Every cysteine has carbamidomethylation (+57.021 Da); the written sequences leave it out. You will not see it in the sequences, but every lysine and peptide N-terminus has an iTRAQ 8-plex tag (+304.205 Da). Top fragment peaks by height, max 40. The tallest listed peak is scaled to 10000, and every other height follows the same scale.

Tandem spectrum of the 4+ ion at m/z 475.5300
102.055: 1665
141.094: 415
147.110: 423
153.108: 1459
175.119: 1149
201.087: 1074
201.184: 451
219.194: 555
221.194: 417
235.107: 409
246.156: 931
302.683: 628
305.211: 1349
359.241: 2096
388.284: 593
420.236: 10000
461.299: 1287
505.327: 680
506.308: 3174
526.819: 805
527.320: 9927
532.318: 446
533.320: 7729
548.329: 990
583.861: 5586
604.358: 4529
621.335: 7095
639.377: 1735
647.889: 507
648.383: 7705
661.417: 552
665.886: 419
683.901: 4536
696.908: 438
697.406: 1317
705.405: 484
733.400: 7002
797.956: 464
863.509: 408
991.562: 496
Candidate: DIAEIKDFIAR
Confidence in the match: 0.90
Modifications: only the fixed ones | Molecular formula: C72[13C]14H143N21[15N]2O24 | Calculated mass: 1898.1087 Da | Explained intensity: 88% | Protein match: ABC transporter domain-containing protein (PTTT1_LOCUS1340, A0A8J9X2D8) | Location: 75-85 | Species: Phaeodactylum tricornutum
Assigned peaks:
y1: 175.119
y2: 246.156
y3: 359.241
y4: 506.308
y5: 621.335
y6^2: 527.320
y7^2: 583.861
y8^2: 648.383
y9^2: 683.901
b1: 420.236
b2: 533.320
b3: 604.358
b4: 733.400
b7^2: 697.406
y8-H2O^2: 639.377
a2: 505.327
a4: 705.405
int. AE: 201.087
int. KD: 548.329
int. IKD: 661.417
immonium E: 102.055
tag ion: 305.211

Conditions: Taxon: Phaeodactylum tricornutum. Digestion: trypsin. Mass spectrometer used: LTQ Orbitrap Velos.